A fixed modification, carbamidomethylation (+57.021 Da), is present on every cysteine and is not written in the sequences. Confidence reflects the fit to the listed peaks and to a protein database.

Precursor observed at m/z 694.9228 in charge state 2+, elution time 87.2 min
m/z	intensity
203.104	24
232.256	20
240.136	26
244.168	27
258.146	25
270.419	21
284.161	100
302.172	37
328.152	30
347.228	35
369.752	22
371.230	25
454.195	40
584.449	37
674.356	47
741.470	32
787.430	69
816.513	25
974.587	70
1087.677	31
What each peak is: {"347.228": "y2 +K(lac)K", "816.513": "y7", "974.587": "y9 +SA", "1087.677": "y10 +I", "203.104": "b2 +TT", "302.172": "b3 +V", "284.161": "b3-H2O", "240.136": "SAV-H2O internal", "258.146": "SAV internal", "371.230": "VISA internal"}
Interpretation: TTVISAVGTIVK(lac)K
Estimated confidence: long shot
Not ruled out: nothing close
Neutral mass: 1387.831 Da

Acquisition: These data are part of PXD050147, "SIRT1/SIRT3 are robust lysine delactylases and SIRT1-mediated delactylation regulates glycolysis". organism=Homo sapiens. The sample: strain: HepG2; material: cells; health: hepatoblastoma; genotype: wild type; extract: lysine lactylation peptide enrichment (pan anti-Kla). Enzymatic digestion was performed using trypsin. The peptide ions were fragmented by HCD; the mass spectrometer was Q Exactive HF.